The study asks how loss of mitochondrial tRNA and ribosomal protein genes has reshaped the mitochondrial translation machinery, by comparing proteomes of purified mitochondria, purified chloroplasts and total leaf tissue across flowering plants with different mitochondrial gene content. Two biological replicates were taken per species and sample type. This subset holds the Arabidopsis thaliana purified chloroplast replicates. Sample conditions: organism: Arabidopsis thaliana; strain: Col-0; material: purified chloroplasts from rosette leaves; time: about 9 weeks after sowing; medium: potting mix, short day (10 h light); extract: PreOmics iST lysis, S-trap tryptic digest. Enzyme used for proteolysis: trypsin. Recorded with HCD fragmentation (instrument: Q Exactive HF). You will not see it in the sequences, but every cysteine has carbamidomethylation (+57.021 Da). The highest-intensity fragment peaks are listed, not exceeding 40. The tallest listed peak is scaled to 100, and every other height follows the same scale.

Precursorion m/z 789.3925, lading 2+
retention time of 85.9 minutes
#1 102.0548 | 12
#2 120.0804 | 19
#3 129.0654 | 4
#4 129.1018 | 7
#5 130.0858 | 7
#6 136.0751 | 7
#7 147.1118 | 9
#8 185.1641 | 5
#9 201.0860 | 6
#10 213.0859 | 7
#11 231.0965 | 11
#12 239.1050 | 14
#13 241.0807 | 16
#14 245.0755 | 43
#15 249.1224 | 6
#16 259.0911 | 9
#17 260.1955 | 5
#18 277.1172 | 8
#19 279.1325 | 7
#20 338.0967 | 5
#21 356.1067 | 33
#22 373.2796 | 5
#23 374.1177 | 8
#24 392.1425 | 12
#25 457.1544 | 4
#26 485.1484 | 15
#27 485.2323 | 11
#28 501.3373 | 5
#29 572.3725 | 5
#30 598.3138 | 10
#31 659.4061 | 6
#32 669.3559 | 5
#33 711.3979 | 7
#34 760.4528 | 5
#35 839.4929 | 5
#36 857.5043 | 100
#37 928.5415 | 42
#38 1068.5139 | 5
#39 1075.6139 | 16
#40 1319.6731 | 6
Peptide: EEDEFAPTSAQLLK 0.90
Molecular formula: C69H108N16O26
Intensity explained: 85%
Bonds covered: 12 of 13
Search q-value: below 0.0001
Residues whose order the peaks leave open: none
Ions assigned: 102.0548 = a1; 120.0804 = imm(F); 129.1018 = y1-H2O; 130.0858 = y1-NH3; 147.1118 = y1; 231.0965 = a2; 241.0807 = b2-H2O; 245.0755 = int. ED; 249.1224 = int. EF-CO; 259.0911 = b2; 260.1955 = y2; 277.1172 = int. EF; 356.1067 = b3-H2O; 373.2796 = y3; 374.1177 = b3; 392.1425 = int. DEF; 485.1484 = b4-H2O; 485.2323 = int. PTSAQ; 501.3373 = y4; 572.3725 = y5; 598.3138 = int. PTSAQL; 659.4061 = y6; 760.4528 = y7; 839.4929 = y8-H2O; 857.5043 = y8; 928.5415 = y9; 1075.6139 = y10; 1319.6731 = y12